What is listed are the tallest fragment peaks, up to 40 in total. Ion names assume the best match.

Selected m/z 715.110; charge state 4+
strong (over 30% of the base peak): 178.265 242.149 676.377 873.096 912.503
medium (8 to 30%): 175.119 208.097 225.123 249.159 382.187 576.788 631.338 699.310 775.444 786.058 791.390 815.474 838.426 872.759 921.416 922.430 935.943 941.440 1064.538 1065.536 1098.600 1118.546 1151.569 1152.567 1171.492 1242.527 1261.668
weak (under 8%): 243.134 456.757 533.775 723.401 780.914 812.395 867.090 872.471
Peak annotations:
- 175.119: y1
- 676.377: y6
- 775.444: y7
- 912.503: y8
- 456.757: y8++
- 1098.600: y10
- 1261.668: y11
- 631.338: y11++
- 723.401: y13++
- 780.914: y14++
- 838.426: y15++
- 791.390: y21+++
- 872.759: y23+++
- 242.149: b2
- 1065.536: y19-H2O++
- 225.123: b2-NH3
- 243.134: int(EL)
- 382.187: int(PFH)
- 699.310: int(PFHSTE)
- 873.096: y23+++ 13C
Likeliest peptide: LQPFHSTELEDDAIYSVHVPAGLYR
Estimated confidence: high
Modified residues: none
Chemical formula: C130H193N33O40
Bond coverage: 11 of 24
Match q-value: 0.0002
From protein: GIT ArfGAP 1 (GIT1, A0A2I3N014)
Order not fixed by the main ion series: L1-Q2, P3-F4, H5-E10, A13-I14, S16-V17, P20-Y24

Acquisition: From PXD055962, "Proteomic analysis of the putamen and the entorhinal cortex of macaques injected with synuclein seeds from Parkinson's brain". Recorded for this sample: organism: Papio (baboon). Enzyme: trypsin. Instrument = Orbitrap Fusion Lumos; fragmentation = HCD.